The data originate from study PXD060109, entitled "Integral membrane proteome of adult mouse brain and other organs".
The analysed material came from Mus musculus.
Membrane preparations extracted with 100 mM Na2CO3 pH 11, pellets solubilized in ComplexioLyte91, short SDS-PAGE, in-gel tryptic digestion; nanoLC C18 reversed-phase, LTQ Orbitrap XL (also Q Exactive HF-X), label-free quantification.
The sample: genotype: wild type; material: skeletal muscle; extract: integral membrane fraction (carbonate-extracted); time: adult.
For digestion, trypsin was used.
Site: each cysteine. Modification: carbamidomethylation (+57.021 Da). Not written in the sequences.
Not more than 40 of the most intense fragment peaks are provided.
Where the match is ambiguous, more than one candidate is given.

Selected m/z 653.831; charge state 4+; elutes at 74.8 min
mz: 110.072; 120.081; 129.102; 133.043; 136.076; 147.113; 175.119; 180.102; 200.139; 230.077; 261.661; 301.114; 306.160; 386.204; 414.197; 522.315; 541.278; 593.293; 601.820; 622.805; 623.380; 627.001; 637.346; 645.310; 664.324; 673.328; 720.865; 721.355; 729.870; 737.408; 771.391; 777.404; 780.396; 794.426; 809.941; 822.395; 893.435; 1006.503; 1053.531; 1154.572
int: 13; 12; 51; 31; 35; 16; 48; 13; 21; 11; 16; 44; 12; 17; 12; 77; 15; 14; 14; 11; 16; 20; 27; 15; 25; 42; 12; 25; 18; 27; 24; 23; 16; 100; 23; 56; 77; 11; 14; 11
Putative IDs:
1. DNKEIRPGGNYTITCVGNTPHLR (confidence 0.90)
Modified residues: only the fixed ones; Formula: C110H178N36O36S; Bonds covered: 10 of 22; From protein: Titin (Ttn, A2ASS6); Precursor neutral mass: 2611.295 Da; Residues whose order the peaks leave open: D1-N2, K3-N10, C15-V16, N18-T19, P20-L22
Peak assignments:
imm H 110.072
imm C(cam) 133.043
imm Y 136.076
y1 175.119
b2 230.077
y4(2+) 261.661
y4 522.315
b10(2+) 541.278
b11(2+) 622.805
b12-H2O(2+) 664.324
b12(2+) 673.328
b13-H2O(2+) 720.865
b13-NH3(2+) 721.355
b13(2+) 729.870
y6 737.408
b14-H2O(2+) 771.391
y7-NH3 777.404
b14(2+) 780.396
y7 794.426
y9 1053.531
y10 1154.572